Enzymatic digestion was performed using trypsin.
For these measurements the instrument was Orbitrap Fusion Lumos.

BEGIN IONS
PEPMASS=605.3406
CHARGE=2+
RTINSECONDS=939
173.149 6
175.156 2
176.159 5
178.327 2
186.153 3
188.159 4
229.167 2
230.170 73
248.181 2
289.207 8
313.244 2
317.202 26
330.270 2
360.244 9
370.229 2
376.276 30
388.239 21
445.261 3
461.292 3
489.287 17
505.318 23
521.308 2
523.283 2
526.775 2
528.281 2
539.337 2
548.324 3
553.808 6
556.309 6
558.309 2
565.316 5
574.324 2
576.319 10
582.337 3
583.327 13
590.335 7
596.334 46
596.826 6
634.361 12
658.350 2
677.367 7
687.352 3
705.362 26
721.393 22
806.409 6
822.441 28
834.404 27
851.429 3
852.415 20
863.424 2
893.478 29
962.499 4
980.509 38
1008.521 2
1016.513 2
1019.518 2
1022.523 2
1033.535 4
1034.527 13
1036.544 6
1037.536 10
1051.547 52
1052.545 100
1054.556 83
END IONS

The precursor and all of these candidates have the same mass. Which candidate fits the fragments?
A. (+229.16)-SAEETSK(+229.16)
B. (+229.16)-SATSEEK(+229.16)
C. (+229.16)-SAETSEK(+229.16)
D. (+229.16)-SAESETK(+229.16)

(+229.16)-SATSEEK(+229.16), option B.

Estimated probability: 0.99
Identified fragments: 376.276 (y1) | 505.318 (y2) | 634.361 (y3) | 721.393 (y4) | 822.441 (y5) | 893.478 (y6) | 317.202 (b1) | 388.239 (b2) | 489.287 (b3) | 576.319 (b4) | 705.362 (b5) | 834.404 (b6) | 370.229 (b2-H2O) | 558.309 (b4-H2O) | 687.352 (b5-H2O) | 289.207 (a1) | 360.244 (a2) | 461.292 (a3) | 548.324 (a4) | 677.367 (a5) | 806.409 (a6) | 596.334 (prec-H2O^2) | 596.826 (prec-NH3^2) | 230.170 (cleaved tag)